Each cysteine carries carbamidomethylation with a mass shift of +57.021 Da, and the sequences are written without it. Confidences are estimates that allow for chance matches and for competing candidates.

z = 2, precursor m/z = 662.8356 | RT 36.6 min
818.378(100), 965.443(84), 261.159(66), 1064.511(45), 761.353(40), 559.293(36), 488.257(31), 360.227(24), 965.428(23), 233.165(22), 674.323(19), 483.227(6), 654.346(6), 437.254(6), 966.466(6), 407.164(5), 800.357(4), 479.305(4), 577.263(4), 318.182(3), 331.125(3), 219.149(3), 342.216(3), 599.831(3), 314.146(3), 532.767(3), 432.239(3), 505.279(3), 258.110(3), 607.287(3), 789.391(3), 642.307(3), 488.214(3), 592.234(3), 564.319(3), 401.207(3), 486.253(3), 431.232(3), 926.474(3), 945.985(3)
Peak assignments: 233.165 (a(2)) | 261.159 (b(2)) | 314.146 (internal AGGQ) | 331.125 (internal GSDA) | 342.216 (b(3)-H2O) | 360.227 (b(3)) | 431.232 (y(4)) | 483.227 (y(10)^2+) | 488.257 (y(5)) | 532.767 (y(11)^2+) | 559.293 (y(6)) | 564.319 (b(5)) | 674.323 (y(7)) | 761.353 (y(8)) | 800.357 (y(9)-H2O) | 818.378 (y(9)) | 965.443 (y(10)) | 1064.511 (y(11))
What it could be:
- LFVFGSDAGGQAR, very strong
Formula: C59H89N17O18; Calculated monoisotopic mass: 1323.6571 Da; Explained intensity: 83%; Bond coverage: 8 of 12; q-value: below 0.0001; Neutral mass: 1323.657 Da

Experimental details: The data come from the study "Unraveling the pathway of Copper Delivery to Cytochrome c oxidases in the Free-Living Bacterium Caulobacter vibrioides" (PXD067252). Source organism: Caulobacter vibrioides NA1000. Proteolysis was carried out with trypsin. Measurements were performed with timsTOF Pro as the instrument.